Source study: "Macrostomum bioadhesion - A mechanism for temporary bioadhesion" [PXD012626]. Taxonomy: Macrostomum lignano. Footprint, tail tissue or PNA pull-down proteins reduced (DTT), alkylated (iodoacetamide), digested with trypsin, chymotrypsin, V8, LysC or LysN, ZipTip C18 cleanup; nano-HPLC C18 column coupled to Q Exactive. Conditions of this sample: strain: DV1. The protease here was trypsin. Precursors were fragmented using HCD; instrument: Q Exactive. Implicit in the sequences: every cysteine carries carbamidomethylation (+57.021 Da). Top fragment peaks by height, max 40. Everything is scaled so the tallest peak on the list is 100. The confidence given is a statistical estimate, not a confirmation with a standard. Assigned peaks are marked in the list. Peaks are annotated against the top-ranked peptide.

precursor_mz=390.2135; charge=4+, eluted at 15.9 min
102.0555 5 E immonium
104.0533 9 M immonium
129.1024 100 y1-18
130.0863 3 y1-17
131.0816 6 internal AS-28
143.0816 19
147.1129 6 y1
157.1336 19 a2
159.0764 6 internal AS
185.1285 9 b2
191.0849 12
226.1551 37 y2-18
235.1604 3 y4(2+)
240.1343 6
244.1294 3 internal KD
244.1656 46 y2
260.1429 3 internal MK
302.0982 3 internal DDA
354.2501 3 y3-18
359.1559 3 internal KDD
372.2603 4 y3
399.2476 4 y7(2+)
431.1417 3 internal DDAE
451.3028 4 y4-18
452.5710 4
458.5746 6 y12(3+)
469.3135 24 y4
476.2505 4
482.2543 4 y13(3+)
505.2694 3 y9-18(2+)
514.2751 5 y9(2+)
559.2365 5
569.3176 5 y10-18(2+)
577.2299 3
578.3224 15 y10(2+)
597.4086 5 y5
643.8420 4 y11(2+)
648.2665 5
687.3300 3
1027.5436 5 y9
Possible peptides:
- LASMKDDAEKPKPK | 99%
Modified residues: none
Molecular formula: C67H116N18O22S
Theoretical neutral mass: 1556.8232 Da
Mass error: +1.1 ppm
Bond coverage: 11 of 13
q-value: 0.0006
Measured neutral mass: 1556.825 Da
Residues whose order the peaks leave open: A8-E9